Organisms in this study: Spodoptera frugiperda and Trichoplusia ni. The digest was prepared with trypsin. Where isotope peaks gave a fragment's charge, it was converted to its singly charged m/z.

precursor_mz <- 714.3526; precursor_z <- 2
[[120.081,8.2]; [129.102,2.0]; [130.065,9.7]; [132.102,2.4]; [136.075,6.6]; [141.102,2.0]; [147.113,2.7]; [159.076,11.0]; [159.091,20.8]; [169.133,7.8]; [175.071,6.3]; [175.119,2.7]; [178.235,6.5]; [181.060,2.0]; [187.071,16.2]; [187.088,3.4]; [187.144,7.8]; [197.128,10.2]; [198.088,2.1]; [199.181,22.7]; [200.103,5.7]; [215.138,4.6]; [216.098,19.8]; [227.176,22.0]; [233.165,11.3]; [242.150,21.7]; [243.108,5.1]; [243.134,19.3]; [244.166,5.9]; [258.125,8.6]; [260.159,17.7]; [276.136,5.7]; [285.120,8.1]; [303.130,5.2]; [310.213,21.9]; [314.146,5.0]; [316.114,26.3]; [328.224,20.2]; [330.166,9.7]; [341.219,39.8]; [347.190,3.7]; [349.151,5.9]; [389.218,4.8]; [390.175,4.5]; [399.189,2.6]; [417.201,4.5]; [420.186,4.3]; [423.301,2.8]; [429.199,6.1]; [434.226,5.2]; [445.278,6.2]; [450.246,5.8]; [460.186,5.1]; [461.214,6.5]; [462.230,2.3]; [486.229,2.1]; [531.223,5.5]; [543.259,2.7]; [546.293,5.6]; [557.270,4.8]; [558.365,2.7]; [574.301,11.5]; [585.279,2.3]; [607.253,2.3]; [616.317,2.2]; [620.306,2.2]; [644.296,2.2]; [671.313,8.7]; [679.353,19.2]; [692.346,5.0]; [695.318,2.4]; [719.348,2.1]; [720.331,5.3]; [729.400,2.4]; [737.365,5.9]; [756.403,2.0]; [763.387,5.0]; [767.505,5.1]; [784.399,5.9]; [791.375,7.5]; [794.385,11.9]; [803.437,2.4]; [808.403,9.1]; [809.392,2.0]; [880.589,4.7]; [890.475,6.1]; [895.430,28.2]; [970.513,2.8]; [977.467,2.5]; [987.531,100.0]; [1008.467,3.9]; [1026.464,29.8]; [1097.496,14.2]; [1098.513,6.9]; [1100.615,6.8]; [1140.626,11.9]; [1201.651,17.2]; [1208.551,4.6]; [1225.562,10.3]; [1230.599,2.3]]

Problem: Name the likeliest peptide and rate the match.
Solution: LFQNAYAWSSQI 0.99

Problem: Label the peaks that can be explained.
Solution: immonium F (120.081), y1 (132.102), immonium Y (136.075), immonium W (159.091), a2 (233.165), y2-H2O (242.150), y2-NH3 (243.134), y2 (260.159), y3-NH3 (330.166), y3 (347.190), b3 (389.218), y4-NH3 (417.201), y4 (434.226), b5-NH3 (557.270), b5 (574.301), y5 (620.306), b6-H2O (719.348), b6-NH3 (720.331), b6 (737.365), b7-NH3 (791.375), b7 (808.403), b8-NH3 (977.467)

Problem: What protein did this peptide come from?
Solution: Phosphoribosylformylglycinamidine synthase (LOC113502690, A0A7E5WHE2, Trichoplusia ni), residues 1371 to 1382; number of other genes with the same peptide: 1.

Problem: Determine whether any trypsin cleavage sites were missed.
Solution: No.